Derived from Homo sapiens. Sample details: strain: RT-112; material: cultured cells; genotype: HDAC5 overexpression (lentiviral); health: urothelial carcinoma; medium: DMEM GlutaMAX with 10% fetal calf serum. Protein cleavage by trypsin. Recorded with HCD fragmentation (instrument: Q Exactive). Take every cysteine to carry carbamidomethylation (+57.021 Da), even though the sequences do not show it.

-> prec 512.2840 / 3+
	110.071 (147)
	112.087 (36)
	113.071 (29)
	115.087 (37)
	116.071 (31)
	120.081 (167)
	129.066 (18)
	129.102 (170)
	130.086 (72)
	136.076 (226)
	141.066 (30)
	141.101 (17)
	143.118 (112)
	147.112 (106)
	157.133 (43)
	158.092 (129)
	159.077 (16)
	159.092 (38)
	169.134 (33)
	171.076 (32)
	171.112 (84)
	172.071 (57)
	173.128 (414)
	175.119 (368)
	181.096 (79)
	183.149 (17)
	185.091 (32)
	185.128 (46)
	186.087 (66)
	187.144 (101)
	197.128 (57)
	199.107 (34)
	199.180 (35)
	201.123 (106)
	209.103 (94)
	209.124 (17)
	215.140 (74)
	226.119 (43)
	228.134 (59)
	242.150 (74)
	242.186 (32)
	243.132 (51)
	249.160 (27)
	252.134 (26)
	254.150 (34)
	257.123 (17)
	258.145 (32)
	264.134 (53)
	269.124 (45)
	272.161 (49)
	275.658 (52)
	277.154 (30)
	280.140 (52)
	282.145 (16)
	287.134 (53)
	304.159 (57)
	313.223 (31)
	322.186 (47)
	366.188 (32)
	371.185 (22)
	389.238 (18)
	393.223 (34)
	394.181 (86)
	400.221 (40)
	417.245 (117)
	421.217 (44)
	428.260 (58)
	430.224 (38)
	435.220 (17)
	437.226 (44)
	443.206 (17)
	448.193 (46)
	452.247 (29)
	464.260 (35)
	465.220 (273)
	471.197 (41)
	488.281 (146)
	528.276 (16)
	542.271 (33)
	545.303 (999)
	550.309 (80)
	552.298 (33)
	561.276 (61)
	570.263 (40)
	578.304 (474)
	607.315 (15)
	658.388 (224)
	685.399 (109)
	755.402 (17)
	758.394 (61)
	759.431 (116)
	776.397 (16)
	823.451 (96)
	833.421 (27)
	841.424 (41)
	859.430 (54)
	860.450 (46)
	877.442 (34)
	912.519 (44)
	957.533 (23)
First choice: NAAHALPTTLGALER - 99%
Mods: none; Theoretical neutral mass: 1533.8263 Da; Error: +2.5 ppm; Matched intensity: 63%; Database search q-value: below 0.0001; Source protein: Procollagen galactosyltransferase 1 (COLGALT1, Q8NBJ5); Location: 62-76; Measured neutral mass: 1533.830 Da; Order not fixed by the main ion series: N1-A2, P7-T8
Fragment matches: 110.071 = immonium H, 112.087 = immonium R-NH3, 129.066 = GA internal, 143.118 = LG-CO internal, 157.133 = AL-CO internal, 158.092 = a2, 171.112 = LG internal, 175.119 = y1, 181.096 = PT-H2O internal, 185.128 = AL internal, 186.087 = b2, 187.144 = TL-CO internal, 197.128 = TL-H2O internal, 199.107 = PT internal, 209.103 = AH internal, 209.124 = y3++, 215.140 = TL internal, 242.150 = LGA internal, 243.132 = LE internal, 254.150 = TLG-H2O internal, 257.123 = b3, 272.161 = TLG internal, 280.140 = AAH internal, 287.134 = y2-NH3, 304.159 = y2, 322.186 = HAL internal, 366.188 = a4, 393.223 = AHAL internal, 394.181 = b4, 400.221 = y3-NH3, 417.245 = y3, 430.224 = b9-H2O++, 437.226 = a5, 448.193 = b5-NH3, 465.220 = b5, 488.281 = y4, 528.276 = y5-NH3, 545.303 = y5, 550.309 = a6, 561.276 = b6-NH3, 578.304 = b6, 658.388 = y6, 758.394 = b8-H2O, 759.431 = y7, 776.397 = b8, 859.430 = b9-H2O, 877.442 = b9, 957.533 = y9